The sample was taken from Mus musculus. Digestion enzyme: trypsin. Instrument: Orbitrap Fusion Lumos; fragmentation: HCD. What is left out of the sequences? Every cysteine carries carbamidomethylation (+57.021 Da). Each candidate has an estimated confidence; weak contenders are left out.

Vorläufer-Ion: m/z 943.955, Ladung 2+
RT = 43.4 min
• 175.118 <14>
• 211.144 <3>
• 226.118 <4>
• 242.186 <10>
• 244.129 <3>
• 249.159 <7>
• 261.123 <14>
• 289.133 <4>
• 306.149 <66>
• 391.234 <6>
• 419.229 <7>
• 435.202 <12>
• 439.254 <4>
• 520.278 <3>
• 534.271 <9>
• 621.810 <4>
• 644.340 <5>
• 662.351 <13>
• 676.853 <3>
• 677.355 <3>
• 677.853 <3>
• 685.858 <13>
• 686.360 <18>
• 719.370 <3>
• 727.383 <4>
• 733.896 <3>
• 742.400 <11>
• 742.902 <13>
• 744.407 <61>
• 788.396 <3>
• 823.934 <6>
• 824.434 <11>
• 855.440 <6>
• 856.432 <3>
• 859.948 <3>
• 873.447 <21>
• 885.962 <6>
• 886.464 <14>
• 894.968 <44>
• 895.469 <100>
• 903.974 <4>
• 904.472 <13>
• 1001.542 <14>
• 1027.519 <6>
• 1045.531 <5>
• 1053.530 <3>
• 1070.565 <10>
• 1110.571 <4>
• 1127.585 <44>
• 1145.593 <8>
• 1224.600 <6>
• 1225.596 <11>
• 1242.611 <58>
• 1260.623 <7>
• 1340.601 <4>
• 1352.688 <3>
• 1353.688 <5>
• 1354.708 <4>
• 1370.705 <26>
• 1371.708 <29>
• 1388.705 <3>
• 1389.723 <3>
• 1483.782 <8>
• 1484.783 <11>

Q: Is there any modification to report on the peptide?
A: Yes, the following: phosphorylation on S8.

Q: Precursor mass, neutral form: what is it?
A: That works out to 1885.895 Da: (m/z − 1.00728) × 2.

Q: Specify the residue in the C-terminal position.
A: Residue: arginine (R).

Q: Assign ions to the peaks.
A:
175.118 → y1
435.202 → y3
534.271 → y4
744.407 → y6
873.447 → y7
1001.542 → y8
1340.601 → y11
306.149 → b3
419.229 → b4
662.351 → b6
719.370 → b7
289.133 → y2-NH3
727.383 → y6-NH3
855.440 → y7-H2O
856.432 → y7-NH3
1070.565 → y9-H3PO4
1127.585 → y10-H3PO4
1242.611 → y11-H3PO4
621.810 → y11-H3PO4++
1370.705 → y12-H3PO4
685.858 → y12-H3PO4++
823.934 → y14-H3PO4++
644.340 → b6-H2O
788.396 → b8-H3PO4
1045.531 → b10-H3PO4
1483.782 → b14-H3PO4
742.400 → b14-H3PO4++
391.234 → a4
894.968 → parent-H3PO4++
211.144 → int PI
242.186 → int LK
244.129 → int KD
439.254 → int EPIV
520.278 → int YLKD
686.360 → y12-H3PO4++ isotope
742.902 → b14-H3PO4++ isotope
824.434 → y14-H3PO4++ isotope
1371.708 → y12-H3PO4 isotope
1484.783 → b14-H3PO4 isotope

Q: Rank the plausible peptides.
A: AAYLKDGS[Phospho]KEPIVEMR
Chance of being right: 99%